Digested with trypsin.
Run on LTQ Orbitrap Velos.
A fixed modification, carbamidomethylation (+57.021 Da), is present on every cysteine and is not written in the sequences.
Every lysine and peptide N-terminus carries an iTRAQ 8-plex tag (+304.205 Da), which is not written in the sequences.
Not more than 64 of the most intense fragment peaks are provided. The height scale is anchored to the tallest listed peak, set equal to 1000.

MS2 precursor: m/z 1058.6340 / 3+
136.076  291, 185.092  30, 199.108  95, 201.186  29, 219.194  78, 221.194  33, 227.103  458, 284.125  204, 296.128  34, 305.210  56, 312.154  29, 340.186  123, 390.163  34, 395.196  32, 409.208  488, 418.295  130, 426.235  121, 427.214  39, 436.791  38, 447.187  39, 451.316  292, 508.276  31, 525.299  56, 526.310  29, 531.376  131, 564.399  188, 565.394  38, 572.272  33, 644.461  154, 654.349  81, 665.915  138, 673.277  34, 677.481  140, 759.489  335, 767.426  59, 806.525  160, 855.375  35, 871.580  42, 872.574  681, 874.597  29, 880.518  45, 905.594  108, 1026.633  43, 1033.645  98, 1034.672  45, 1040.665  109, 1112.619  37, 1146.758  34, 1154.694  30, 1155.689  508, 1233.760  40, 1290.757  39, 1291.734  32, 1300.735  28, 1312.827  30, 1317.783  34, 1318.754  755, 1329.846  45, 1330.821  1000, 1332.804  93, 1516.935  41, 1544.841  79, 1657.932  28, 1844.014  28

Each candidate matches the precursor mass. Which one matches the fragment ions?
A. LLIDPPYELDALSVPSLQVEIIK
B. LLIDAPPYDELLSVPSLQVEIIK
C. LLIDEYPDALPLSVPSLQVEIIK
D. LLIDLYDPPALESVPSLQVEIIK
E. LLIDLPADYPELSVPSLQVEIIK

The answer is LLIDLPADYPELSVPSLQVEIIK, option E.

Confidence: 90%
Peak identities: 1330.821 is y9 | 1318.754 is b9 | 872.574 is b5 | 1155.689 is b8 | 227.103 is int(PE) | 759.489 is b4 | 451.316 is y1 | 136.076 is imm Y | 284.125 is int(PAD) | 564.399 is y2 | 806.525 is y4 | 644.461 is b3 | 677.481 is y3 | 665.915 is y9++ | 531.376 is b2 | 418.295 is b1 | 340.186 is int(PEL) | 426.235 is int(PSLQ) | 1040.665 is b7 | 905.594 is y5 | 1033.645 is y6 | 199.108 is int(PE-CO) | 1544.841 is b11 | 305.210 is tag ion | 525.299 is int(PSLQV) | 1516.935 is y11 | 1233.760 is y8 | 447.187 is int(PADY) | 427.214 is int(PELS) | 1290.757 is a9 | 673.277 is int(PADYPE) | 390.163 is int(YPE) | 185.092 is int(PS) | 1312.827 is y9-H2O | 1844.014 is b14 | 1657.932 is b12 | 1300.735 is b9-H2O